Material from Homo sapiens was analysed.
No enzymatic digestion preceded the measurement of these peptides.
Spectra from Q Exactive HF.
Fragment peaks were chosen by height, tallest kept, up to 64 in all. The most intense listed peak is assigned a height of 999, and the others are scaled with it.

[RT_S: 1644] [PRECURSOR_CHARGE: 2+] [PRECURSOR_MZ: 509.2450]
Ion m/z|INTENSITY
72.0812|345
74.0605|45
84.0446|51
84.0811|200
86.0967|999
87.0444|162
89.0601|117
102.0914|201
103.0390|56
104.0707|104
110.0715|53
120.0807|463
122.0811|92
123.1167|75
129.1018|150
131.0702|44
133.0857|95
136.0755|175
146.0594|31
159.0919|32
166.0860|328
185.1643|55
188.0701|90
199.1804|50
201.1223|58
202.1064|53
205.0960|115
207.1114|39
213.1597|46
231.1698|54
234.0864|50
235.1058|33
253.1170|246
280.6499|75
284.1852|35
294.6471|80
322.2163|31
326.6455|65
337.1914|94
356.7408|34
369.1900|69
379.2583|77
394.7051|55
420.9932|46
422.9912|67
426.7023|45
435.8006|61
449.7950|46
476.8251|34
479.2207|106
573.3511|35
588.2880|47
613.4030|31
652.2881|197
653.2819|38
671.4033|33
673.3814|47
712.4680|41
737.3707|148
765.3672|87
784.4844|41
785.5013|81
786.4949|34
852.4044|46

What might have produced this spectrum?
FSRGGM(+15.99)ISF
Chance of being right: 0.98

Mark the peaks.
immonium L/I: 86.0967
immonium F: 120.0807
y1: 166.0860
a2: 207.1114
b2: 235.1058
y2: 253.1170
b6²⁺: 326.6455
b8²⁺: 426.7023
b6-CH4SO: 588.2880
b6: 652.2881
b6 M+1: 653.2819
a7: 737.3707
b7: 765.3672
b8: 852.4044

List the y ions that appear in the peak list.
y1 and y2.